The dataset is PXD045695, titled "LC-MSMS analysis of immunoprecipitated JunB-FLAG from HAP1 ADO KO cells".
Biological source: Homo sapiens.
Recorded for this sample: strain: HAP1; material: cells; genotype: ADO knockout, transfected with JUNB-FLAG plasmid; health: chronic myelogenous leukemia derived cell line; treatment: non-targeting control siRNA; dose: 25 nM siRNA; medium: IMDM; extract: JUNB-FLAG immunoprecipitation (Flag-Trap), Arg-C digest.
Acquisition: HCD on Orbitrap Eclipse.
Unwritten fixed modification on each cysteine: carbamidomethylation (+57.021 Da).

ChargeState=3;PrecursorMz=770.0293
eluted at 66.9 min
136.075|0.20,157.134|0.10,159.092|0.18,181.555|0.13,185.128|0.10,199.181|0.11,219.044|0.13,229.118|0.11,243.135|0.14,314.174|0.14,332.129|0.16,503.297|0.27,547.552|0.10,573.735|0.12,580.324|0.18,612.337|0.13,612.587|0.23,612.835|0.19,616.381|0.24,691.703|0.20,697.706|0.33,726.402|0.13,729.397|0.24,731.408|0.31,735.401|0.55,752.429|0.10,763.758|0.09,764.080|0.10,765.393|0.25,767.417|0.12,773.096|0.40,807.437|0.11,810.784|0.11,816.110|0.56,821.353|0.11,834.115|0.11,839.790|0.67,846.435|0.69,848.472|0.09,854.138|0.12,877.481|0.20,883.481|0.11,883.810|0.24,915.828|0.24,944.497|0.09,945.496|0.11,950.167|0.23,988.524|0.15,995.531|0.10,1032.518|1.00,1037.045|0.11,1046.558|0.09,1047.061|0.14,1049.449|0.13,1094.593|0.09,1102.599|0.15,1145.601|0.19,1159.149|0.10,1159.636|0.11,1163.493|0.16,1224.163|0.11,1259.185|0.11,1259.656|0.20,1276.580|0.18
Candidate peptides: {"YPDAKMDPMNIWDDIITNR": "probable, 90%"}
PTMs: none
Theoretical neutral mass: 2307.0664 Da
Precursor mass error: -0.1 ppm
Matched intensity: 31%
Cleavages seen: 8 of 18
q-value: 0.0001
Protein: DNA-dependent protein kinase catalytic subunit (PRKDC, P78527)
Position in protein: 3168-3186
Observed mass: 2307.066 Da
Order taken from the database: Y1-D7, P8-M9, I16-R19
Assigned peaks:
y4: 503.297
y5: 616.381
y6: 731.408
y7: 846.435
y8: 1032.518
y9: 1145.601
y10: 1259.656
b7: 821.353
b9: 1049.449
b10: 1163.493
b11: 1276.580
b10-NH3²⁺: 573.735
imm Y: 136.075
imm W: 159.092